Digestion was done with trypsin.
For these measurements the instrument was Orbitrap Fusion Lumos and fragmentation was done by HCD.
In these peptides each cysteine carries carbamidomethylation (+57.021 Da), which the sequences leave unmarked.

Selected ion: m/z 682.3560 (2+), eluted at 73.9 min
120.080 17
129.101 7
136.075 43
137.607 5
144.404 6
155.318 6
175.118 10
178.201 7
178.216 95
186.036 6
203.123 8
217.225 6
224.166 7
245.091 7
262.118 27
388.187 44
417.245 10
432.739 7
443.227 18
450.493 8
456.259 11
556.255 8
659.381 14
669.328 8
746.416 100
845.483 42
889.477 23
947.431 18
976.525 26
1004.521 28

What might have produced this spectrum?
[-17.0265]-QLYMVSK[+114.0429]ELR
ID confidence: 99%
Could also be: nothing close

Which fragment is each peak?
175.12 = y1 | 417.25 = y3 | 659.38 = y4 | 746.42 = y5 | 845.48 = y6 | 976.53 = y7 | 388.19 = b3 | 136.08 = Imm-Y

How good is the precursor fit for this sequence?
Since the calculated m/z is 682.3556, the error works out to +0.6 ppm.